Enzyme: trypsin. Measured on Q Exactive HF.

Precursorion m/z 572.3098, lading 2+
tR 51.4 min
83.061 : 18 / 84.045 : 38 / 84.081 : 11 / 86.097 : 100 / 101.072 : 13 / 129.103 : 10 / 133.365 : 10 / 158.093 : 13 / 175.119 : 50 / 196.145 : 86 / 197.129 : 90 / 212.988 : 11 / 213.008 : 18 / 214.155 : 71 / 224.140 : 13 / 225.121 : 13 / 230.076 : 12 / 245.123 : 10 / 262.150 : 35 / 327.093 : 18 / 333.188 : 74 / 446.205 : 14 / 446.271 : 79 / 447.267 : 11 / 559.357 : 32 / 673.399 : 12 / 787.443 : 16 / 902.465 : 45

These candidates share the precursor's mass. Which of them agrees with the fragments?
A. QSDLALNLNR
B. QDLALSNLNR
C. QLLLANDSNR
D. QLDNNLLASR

Choice D (QLDNNLLASR). How many b and y ions match? 1 for A, 2 for B, 2 for C and 8 for D.

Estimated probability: 0.99
Assignments: 175.12 y1 | 262.15 y2 | 333.19 y3 | 446.27 y4 | 559.36 y5 | 673.40 y6 | 787.44 y7 | 902.47 y8 | 158.09 y1-NH3 | 245.12 y2-NH3 | 224.14 b2-H2O | 225.12 b2-NH3 | 101.07 a1 | 214.16 a2 | 230.08 DN internal | 84.05 imm. Q-NH3 | 86.10 imm. L/I